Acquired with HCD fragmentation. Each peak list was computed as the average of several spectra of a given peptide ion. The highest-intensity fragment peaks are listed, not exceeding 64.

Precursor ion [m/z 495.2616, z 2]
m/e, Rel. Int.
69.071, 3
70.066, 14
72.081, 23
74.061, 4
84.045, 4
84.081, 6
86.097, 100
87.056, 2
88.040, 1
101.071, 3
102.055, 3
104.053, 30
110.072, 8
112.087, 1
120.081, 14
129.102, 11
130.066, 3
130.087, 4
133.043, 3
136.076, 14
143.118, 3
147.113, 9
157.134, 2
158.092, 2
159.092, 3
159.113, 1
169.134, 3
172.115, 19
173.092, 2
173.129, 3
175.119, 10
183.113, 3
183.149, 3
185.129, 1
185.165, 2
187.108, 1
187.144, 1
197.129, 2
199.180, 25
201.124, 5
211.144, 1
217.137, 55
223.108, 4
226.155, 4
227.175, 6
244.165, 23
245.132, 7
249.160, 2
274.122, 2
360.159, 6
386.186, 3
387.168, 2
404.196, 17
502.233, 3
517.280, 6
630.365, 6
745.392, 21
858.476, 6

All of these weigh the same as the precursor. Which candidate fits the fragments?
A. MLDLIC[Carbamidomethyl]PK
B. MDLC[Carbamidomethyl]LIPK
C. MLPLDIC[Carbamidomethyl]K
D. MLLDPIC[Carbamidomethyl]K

A (MLDLIC[Carbamidomethyl]PK). Matches among the b and y ions: 9 for A, 5 for B, 4 for C and 5 for D.

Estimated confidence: 99%
Peak assignments:
- 70.066: imm P
- 84.081: imm K-NH3
- 86.097: imm L/I
- 88.040: imm D
- 104.053: imm M
- 129.102: y(1)-H2O
- 130.087: y(1)-NH3
- 133.043: imm C(cam)
- 147.113: y(1)
- 199.180: LI-CO internal
- 217.137: a(2)
- 226.155: y(2)-H2O
- 227.175: LI internal
- 244.165: y(2)
- 245.132: b(2)
- 274.122: IC[Carbamidomethyl] internal
- 360.159: b(3)
- 386.186: y(3)-H2O
- 387.168: y(3)-NH3
- 404.196: y(3)
- 502.233: DLIC[Carbamidomethyl] internal
- 517.280: y(4)
- 630.365: y(5)
- 745.392: y(6)
- 858.476: y(7)